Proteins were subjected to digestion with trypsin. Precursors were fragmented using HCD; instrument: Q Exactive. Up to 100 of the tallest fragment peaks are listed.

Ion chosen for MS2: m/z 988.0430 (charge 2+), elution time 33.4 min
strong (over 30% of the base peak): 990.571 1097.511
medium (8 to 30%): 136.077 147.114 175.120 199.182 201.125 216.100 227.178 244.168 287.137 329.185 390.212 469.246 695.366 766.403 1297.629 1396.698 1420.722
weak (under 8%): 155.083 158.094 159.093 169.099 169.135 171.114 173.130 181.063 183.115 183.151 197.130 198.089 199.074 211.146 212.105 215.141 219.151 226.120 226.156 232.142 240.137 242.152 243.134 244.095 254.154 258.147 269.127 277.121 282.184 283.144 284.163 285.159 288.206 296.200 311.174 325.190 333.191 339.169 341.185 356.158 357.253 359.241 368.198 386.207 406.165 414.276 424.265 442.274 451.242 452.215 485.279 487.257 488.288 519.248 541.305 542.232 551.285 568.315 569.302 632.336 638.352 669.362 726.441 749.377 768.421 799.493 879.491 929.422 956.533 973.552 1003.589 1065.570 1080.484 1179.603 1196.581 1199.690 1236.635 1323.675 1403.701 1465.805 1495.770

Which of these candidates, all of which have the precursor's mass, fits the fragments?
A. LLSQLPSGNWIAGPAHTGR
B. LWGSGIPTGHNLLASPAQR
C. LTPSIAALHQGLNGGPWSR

Answer: A, LLSQLPSGNWIAGPAHTGR.

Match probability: 99%
Peak assignments: 1420.722 (y14), 175.120 (y1), 766.403 (y8), 227.178 (b2), 199.182 (a2), 695.366 (y7), 329.185 (internal LSQ), 879.491 (y9), 311.174 (internal LSQ-H2O), 442.274 (b4), 226.120 (internal AGP), 1403.701 (y14-NH3), 158.094 (y1-NH3), 1065.570 (y10), 159.093 (imm W), 1236.635 (y12), 356.158 (internal PSGN), 1323.675 (y13), 333.191 (y3), 414.276 (a4), 232.142 (y2), 749.377 (y8-NH3), 242.152 (internal IAG), 296.200 (b3-H2O), 1179.603 (y11)